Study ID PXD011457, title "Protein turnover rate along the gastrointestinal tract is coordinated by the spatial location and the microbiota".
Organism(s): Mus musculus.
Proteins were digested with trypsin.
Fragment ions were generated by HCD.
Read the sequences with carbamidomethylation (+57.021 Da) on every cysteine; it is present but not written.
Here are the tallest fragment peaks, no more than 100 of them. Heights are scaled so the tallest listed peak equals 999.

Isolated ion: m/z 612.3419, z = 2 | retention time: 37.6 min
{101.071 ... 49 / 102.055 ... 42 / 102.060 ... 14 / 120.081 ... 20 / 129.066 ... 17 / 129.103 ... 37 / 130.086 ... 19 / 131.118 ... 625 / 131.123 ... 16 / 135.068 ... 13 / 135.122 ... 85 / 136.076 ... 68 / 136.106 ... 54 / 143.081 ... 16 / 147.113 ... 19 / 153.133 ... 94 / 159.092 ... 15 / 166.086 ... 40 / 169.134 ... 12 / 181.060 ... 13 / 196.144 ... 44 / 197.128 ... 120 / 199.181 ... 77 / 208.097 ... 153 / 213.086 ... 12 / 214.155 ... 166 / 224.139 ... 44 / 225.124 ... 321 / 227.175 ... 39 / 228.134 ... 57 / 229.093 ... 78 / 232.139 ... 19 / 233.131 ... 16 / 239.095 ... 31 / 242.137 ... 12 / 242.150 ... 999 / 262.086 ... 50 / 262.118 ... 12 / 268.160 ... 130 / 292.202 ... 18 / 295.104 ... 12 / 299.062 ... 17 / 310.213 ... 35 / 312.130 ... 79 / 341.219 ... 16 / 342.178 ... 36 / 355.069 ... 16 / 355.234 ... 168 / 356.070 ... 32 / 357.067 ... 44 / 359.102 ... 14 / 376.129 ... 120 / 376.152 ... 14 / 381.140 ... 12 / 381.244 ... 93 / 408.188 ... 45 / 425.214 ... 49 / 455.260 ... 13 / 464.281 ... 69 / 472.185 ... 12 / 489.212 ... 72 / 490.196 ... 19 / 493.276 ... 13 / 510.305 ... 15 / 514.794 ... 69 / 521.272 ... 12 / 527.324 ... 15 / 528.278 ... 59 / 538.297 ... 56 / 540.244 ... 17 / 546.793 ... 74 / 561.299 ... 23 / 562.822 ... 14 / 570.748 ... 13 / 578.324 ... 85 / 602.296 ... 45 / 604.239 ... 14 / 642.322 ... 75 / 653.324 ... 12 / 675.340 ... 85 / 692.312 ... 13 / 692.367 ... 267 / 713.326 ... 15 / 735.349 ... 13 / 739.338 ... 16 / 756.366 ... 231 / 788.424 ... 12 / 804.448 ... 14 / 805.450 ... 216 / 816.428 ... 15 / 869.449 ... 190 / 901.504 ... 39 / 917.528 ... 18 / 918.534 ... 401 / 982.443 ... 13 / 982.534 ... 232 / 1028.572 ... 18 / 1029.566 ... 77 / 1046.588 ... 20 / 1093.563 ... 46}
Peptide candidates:
1) IQLINNM[Oxidation]LDK[Label:13C(6)] - 99%
PTMs: oxidation on M7 and a heavy SILAC label on K10 | Elemental formula: C46[13C]6H92N14O17S | Calculated monoisotopic mass: 1222.6687 Da | Precursor mass error: +0.5 ppm | Bond coverage: 8 of 9 | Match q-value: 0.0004 | Organism: Mus musculus | Neutral mass: 1222.669 Da
Fragment assignments:
mz,ion
242.150,b2
918.534,y8-CH4SO
225.124,b2-NH3
692.367,y6-CH4SO
982.534,y8
756.366,y6
805.450,y7-CH4SO
869.449,y7
355.234,b3
214.155,a2
268.160,y2
376.129,NNM[Oxidation] internal
153.133,y1
381.244,y3
578.324,y5-CH4SO
135.122,y1-H2O
229.093,NN internal
199.181,LI-CO internal
642.322,y5
546.793,y9-H2O++
489.212,INNM[Oxidation] internal
464.281,y4-CH4SO
528.278,y4
228.134,IN internal
136.106,y1-NH3
262.086,NM[Oxidation] internal
101.071,immonium Q
1093.563,y9-NH3
224.139,b2-H2O
227.175,LI internal
342.178,INN internal
1046.588,y9-CH4SO
490.196,NM[Oxidation]LD internal
739.338,y6-NH3
341.219,LIN internal
376.152,M[Oxidation]LD internal
455.260,LINN internal